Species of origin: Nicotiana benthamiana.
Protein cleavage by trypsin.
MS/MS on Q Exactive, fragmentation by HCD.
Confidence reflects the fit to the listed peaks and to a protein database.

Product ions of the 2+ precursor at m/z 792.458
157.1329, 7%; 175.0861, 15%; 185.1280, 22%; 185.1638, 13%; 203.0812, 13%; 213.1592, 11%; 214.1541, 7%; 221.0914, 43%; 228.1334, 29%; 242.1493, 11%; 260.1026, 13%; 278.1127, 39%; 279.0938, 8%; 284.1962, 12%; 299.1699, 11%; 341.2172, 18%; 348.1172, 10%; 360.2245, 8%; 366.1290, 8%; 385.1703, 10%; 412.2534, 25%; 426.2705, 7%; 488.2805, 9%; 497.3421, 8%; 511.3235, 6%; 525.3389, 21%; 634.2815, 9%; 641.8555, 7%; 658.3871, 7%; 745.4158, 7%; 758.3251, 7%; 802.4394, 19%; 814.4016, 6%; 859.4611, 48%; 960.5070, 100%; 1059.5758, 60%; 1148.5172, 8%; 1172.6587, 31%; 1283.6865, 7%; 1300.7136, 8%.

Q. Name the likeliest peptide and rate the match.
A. LAVQLVTGGSGIQNVK
Assignment confidence: 99%
Close rivals: none

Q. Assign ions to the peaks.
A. 157.1329 [a2]; 185.1280 [b2]; 185.1638 [internal LV-28]; 213.1592 [internal LV]; 214.1541 [internal QL-28]; 228.1334 [internal VQ]; 242.1493 [internal QL]; 284.1962 [b3]; 299.1699 [internal AVQ]; 341.2172 [internal VQL]; 360.2245 [y3]; 412.2534 [b4]; 488.2805 [y4]; 497.3421 [a5]; 525.3389 [b5]; 641.8555 [y13-18(2+)]; 658.3871 [y6]; 745.4158 [y7]; 802.4394 [y8]; 859.4611 [y9]; 960.5070 [y10]; 1059.5758 [y11]; 1172.6587 [y12]; 1283.6865 [y13-17]; 1300.7136 [y13]

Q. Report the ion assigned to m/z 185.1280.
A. The peak at m/z 185.1280 is b2: the first 2 residues (LA), charge 1+.

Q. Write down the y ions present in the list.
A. y3, y4, y6, y7, y8, y9, y10, y11, y12 and y13.

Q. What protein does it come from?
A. D-3-phosphoglycerate dehydrogenase (LOC104227399, A0A1U7WD84, Nicotiana sylvestris), residues 430 to 445 (shared; other genes: 2).